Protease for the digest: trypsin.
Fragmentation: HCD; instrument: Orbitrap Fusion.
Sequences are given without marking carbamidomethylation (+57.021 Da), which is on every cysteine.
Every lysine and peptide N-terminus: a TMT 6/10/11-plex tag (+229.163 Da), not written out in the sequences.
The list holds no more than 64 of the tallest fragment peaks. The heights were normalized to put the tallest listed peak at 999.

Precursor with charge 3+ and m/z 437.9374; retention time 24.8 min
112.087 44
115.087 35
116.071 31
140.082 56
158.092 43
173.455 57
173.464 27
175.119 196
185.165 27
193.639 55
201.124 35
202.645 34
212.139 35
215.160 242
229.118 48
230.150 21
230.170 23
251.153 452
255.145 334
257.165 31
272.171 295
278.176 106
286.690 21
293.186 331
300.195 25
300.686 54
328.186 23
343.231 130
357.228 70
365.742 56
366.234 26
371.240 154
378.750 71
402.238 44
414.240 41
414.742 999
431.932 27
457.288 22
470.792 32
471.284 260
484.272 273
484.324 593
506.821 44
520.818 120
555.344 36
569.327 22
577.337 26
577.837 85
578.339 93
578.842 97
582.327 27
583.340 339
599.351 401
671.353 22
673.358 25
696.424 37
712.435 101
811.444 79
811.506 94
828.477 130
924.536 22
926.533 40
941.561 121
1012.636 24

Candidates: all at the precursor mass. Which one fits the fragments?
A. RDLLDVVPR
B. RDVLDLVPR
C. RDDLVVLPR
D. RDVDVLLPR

B = RDVLDLVPR. Matched ions (b and y): 10 for A, 17 for B, 10 for C and 9 for D.

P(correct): 99%
Fragment annotation:
y1: 175.119
y2: 272.171
y3: 371.240
y4: 484.324
y5: 599.351
y6: 712.435
y7: 811.506
y8: 926.533
b1^2: 193.639
b2^2: 251.153
b3^2: 300.686
b4^2: 357.228
b5: 828.477
b5^2: 414.742
b6: 941.561
b6^2: 471.284
b7^2: 520.818
y1-NH3: 158.092
y2-NH3: 255.145
y5-NH3: 582.327
b2-NH3: 484.272
b3-NH3: 583.340
b4-NH3: 696.424
b5-NH3: 811.444
b6-NH3: 924.536
parent-H2O^3: 431.932
int. LD-CO: 201.124
int. LD: 229.118
int. DVL: 328.186
imm R-NH3: 112.087
cleaved tag: 230.170